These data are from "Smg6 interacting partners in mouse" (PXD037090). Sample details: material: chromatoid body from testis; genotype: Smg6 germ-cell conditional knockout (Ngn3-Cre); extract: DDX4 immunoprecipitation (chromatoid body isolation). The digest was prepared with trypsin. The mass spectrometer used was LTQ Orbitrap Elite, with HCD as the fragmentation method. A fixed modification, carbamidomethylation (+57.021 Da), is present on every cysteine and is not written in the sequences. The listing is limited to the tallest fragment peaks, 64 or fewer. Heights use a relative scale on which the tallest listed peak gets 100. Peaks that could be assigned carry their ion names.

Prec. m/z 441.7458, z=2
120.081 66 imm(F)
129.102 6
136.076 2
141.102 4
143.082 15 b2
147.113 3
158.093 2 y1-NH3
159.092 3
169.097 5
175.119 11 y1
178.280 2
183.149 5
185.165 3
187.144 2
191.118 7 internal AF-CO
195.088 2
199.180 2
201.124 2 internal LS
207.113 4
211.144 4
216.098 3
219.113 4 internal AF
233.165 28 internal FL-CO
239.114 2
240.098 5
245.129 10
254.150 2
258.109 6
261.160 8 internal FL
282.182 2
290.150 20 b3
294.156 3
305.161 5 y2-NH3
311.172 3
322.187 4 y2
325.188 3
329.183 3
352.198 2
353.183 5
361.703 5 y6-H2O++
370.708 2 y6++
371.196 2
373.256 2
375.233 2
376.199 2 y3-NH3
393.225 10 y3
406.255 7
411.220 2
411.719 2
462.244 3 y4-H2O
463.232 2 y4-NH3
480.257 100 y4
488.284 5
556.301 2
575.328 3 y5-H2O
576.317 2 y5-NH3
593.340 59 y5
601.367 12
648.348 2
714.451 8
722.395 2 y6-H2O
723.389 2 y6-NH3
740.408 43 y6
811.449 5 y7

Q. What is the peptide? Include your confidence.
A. AAFLSAFR
Confidence: 0.99
Competing matches: nothing close

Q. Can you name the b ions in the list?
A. b2 and b3.